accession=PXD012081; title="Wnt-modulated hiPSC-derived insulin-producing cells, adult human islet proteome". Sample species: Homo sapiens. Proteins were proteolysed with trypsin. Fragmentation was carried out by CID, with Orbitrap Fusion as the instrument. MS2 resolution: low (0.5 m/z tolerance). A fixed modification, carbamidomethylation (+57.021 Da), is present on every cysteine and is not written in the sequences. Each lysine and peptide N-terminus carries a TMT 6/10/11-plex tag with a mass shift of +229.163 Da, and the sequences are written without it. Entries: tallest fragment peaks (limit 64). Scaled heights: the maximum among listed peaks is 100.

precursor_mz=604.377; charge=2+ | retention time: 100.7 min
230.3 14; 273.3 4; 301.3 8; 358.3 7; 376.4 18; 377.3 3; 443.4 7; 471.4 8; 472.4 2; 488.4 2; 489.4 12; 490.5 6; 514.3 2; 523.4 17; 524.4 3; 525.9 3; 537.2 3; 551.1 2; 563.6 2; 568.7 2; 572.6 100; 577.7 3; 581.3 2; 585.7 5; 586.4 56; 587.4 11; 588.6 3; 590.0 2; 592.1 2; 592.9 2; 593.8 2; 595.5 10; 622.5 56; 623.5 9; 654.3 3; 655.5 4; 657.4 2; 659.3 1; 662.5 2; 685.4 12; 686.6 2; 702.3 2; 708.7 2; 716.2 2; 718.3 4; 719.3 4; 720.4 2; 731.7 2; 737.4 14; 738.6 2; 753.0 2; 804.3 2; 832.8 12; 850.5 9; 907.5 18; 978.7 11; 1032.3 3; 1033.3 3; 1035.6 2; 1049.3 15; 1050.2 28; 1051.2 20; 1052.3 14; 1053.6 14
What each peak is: 376.4 -> y1 +K | 523.4 -> y2 +F | 622.5 -> y3 +V | 737.4 -> y4 +D | 850.5 -> y5 +L | 907.5 -> y6 +G | 301.3 -> b1 +A | 471.4 -> b3 +GL | 586.4 -> b4 +D | 685.4 -> b5 +V | 273.3 -> a1 | 443.4 -> a3 | 595.5 -> precursor-H2O++ | 377.3 -> y1 isotope | 472.4 -> b3 isotope | 524.4 -> y2 isotope | 587.4 -> b4 isotope | 623.5 -> y3 isotope | 738.6 -> y4 isotope
Peptide: AGLDVFK [very high]
Modifications: only the fixed ones | Matched intensity: 45% | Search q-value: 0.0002 | Organism: Homo sapiens | Precursor neutral mass: 1206.739 Da